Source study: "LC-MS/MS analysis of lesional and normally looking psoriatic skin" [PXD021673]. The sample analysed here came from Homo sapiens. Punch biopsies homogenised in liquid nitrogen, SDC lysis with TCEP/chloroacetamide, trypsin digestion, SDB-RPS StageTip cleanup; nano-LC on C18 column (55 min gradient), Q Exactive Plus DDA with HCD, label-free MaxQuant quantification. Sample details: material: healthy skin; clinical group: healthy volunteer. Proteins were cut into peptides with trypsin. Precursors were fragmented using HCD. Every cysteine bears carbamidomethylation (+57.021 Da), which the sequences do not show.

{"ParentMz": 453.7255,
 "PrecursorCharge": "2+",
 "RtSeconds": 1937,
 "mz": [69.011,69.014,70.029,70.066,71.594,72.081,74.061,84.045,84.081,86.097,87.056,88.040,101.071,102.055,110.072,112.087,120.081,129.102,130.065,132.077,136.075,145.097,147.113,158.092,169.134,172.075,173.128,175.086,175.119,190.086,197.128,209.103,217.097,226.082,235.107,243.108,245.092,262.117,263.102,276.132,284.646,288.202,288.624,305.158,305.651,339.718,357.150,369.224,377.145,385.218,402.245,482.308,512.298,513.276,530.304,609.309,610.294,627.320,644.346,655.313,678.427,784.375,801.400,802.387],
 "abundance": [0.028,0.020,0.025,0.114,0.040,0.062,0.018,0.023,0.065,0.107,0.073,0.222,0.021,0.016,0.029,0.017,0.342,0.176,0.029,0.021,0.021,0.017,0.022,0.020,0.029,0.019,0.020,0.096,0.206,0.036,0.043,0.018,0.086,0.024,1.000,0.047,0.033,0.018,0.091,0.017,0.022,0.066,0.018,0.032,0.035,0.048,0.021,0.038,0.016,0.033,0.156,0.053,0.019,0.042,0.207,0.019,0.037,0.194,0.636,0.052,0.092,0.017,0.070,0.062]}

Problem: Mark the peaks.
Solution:
84.045  imm. Q-NH3
86.097  imm. L/I
87.056  imm. N
88.040  a1
101.071  imm. Q
112.087  imm. R-NH3
120.081  imm. F
158.092  y1-NH3
175.119  y1
235.107  a2
243.108  internal-NQ
245.092  b2-H2O
262.117  internal-FN
263.102  b2
288.202  y2
357.150  internal-NQN
377.145  b3
385.218  y3-NH3
402.245  y3
513.276  y4-NH3
530.304  y4
627.320  y5-NH3
644.346  y5

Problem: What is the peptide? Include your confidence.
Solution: DFNQNIR [high, 99%]

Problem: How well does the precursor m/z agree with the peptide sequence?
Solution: The computed m/z is 453.7250; the error is therefore +1.0 ppm.

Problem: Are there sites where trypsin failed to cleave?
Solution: There are none.

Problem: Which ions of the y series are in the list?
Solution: y1, y2, y3, y4 and y5.

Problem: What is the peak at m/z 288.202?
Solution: At m/z 288.202 the ion is y2, which denotes the last 2 residues (IR), charge 1+.